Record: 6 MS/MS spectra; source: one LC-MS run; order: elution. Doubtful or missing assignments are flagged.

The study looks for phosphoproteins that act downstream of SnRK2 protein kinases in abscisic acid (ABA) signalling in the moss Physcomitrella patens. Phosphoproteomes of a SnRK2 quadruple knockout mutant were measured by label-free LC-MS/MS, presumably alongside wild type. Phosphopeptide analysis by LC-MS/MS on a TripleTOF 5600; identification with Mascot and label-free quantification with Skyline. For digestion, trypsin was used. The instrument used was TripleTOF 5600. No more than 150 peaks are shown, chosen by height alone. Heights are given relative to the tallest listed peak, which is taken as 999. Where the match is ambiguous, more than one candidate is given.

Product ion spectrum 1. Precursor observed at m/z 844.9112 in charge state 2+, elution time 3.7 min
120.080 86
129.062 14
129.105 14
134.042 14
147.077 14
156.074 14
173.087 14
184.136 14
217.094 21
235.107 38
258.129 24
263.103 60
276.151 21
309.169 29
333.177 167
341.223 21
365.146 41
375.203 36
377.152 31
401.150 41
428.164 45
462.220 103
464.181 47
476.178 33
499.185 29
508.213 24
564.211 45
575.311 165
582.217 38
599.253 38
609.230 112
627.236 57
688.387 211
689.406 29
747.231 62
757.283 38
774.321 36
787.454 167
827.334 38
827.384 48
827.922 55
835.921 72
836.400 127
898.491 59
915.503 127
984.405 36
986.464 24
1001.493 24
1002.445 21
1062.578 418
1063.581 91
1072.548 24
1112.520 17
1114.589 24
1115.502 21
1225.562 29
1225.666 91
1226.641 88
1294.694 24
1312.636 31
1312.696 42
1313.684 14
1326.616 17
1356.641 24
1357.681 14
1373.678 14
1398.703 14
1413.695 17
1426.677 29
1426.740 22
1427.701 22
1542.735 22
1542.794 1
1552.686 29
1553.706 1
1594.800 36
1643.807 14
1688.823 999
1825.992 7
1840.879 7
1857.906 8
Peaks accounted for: y2 (276.15), y3 (333.18), y4 (462.22), y5 (575.31), y6 (688.39), y7 (787.45), y8 (915.50), y9 (1062.58), y10 (1225.67), y11 (1312.70), y12 (1426.74), b2 (263.10), b3 (377.15), b4 (464.18), b5 (627.24), b6 (774.32), b11 (1356.64), b12 (1413.70), b13 (1542.74), y8-NH3 (898.49), y11-H2O (1294.69), b5-H2O (609.23), b6-NH3 (757.28), b8-NH3 (984.41), a2 (235.11), precursor-H2O^2 (835.92), precursor-NH3^2 (836.40), precursor (1688.82), internal NSY (365.15), internal FQV (375.20), imm. F (120.08), y9 isotope (1063.58)
Ranking: {"FDNSYFQVLLEGEK": 0.99}
Elemental formula: C78H113N17O25; Precursor mass error: -0.9 ppm; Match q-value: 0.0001

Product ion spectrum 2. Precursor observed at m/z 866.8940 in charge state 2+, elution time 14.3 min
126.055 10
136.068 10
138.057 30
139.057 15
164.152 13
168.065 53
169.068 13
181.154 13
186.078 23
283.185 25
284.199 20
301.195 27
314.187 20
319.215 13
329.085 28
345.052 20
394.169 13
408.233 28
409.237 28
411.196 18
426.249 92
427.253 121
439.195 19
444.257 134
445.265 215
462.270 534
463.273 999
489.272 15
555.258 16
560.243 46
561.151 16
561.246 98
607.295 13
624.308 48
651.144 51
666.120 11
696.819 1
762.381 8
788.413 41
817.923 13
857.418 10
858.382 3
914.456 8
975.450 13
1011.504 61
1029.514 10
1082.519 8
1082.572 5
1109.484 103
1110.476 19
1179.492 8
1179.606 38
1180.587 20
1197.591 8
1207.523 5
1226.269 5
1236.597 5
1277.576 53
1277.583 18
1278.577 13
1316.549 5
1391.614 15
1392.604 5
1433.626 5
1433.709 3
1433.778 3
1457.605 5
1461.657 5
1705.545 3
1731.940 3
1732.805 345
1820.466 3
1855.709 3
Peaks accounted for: y4 (489.27), y7 (788.41), y10 (1109.48), y12 (1277.58), y13 (1391.61), b8 (624.31), b16 (1457.61), y8-H3PO4 (857.42), y9-H3PO4 (914.46), y10-H3PO4 (1011.50), y12-H3PO4 (1179.61), b6-NH3 (439.20), b8-NH3 (607.30), precursor-H3PO4^2 (817.92), precursor-NH3^2 (858.38), y12 isotope (1278.58)
Ranking: {"GGGGINPAPGS(+79.97)PMANVTR": 0.90}
Elemental formula: C68H114N23O26PS; Precursor mass error: -1.7 ppm; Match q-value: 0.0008

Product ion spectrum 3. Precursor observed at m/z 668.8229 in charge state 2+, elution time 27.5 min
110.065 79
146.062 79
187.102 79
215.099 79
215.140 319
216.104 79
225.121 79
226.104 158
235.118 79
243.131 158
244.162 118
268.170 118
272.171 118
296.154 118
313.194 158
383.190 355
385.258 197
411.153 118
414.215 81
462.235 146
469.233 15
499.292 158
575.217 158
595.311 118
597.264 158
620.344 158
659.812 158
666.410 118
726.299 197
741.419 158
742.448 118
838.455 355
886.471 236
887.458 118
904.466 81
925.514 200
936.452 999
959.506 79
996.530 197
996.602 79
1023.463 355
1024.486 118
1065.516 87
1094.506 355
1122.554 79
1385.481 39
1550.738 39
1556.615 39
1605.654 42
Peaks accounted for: y2 (244.16), y3 (411.15), y5 (597.26), y6 (726.30), y8 (936.45), y9 (1023.46), y10 (1094.51), b2 (243.13), y5-H3PO4 (499.29), y7-H3PO4 (741.42), y8-H3PO4 (838.46), y10-H3PO4 (996.53), b2-H2O (225.12), b3-H2O (296.15), b4-H2O (383.19), a2 (215.14), precursor-H2O^2 (659.81)
Ranking: {"ELASPLESVS(+79.97)PK": 0.95}
Elemental formula: C55H94N13O23P; Precursor mass error: -0.8 ppm

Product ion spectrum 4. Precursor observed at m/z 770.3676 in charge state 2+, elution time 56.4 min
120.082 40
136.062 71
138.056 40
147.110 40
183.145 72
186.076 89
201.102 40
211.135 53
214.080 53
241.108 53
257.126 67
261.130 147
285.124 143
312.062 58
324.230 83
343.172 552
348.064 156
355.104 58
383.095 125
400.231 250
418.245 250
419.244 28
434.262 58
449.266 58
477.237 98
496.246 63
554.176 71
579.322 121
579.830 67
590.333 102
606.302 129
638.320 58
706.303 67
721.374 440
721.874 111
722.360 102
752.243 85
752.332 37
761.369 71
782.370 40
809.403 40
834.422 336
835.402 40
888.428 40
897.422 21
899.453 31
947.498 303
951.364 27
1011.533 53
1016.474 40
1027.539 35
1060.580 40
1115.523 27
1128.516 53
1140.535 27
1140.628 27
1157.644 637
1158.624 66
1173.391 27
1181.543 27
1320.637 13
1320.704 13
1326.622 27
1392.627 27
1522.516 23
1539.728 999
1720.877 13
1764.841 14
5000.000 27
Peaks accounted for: y1 (147.11), y4 (434.26), y6 (606.30), y8 (834.42), y9 (947.50), y10 (1060.58), y11 (1157.64), y11^2 (579.32), b3 (312.06), b4 (383.10), b7 (706.30), y11-NH3 (1140.63), b3-H3PO4 (214.08), b4-H3PO4 (285.12), precursor-H3PO4^2 (721.37), precursor-H2O^2 (761.37), precursor (1539.73), internal PLI (324.23), precursor-H3PO4^2 isotope (721.87)
Ranking: {"S(+79.97)SGAPLILDGDSSLK": 0.60, "SS(+79.97)GAPLILDGDSSLK": 0.40}
Too few site-determining ions to place the modification firmly.

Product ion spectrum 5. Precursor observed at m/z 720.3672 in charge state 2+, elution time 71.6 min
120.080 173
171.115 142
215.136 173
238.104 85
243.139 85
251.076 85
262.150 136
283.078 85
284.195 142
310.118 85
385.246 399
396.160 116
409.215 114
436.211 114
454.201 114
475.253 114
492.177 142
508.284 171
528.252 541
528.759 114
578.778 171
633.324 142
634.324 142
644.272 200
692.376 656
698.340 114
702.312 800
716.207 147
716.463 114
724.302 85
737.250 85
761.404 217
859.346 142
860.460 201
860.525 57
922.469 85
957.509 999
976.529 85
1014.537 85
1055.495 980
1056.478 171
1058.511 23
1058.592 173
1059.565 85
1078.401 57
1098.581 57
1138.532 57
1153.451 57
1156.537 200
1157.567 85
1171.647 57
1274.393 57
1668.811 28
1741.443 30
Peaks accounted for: y2 (262.15), y3 (409.22), y4 (508.28), y6 (692.38), y9 (1055.50), y9^2 (528.25), y10 (1156.54), y10^2 (578.78), b2 (171.12), b3 (284.20), b4 (385.25), y7-H3PO4 (761.40), y8-H3PO4 (860.46), y9-H3PO4 (957.51), y10-H2O (1138.53), y11-H3PO4 (1171.65), imm. F (120.08)
Ranking: {"VAITPVS(+79.97)PSVFSR": 0.99}
Elemental formula: C62H103N16O21P; Precursor mass error: -1.6 ppm; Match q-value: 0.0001

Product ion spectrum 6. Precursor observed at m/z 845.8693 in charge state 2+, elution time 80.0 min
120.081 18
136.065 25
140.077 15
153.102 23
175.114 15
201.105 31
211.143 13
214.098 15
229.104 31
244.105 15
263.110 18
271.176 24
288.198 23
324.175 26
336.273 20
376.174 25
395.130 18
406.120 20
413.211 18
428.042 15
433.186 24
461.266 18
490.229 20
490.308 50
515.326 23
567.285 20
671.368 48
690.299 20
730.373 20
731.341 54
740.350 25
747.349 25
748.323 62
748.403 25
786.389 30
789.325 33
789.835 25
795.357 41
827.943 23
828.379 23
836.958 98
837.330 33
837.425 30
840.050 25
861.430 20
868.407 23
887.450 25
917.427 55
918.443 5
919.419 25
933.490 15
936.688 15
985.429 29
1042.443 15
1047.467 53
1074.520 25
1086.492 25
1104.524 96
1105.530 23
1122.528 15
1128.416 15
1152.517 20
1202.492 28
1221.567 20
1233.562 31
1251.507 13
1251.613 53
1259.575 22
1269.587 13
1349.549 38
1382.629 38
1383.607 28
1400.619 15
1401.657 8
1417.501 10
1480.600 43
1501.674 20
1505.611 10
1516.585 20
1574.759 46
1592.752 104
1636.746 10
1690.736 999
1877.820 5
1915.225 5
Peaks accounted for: y2 (288.20), y4 (515.33), y8 (985.43), y10 (1202.49), y11 (1349.55), y12 (1480.60), y13^2 (789.33), b2 (211.14), y2-NH3 (271.18), y8-H3PO4 (887.45), y12-H3PO4 (1382.63), b3-H2O (324.18), imm. F (120.08)
Ranking: {"LPMFGC(+57.02)TDS(+79.97)SQVLR": 0.50, "LPMFGC(+57.02)TDSS(+79.97)QVLR": 0.40, "LPMFGC(+57.02)T(+79.97)DSSQVLR": 0.05}
Too few site-determining ions to place the modification firmly.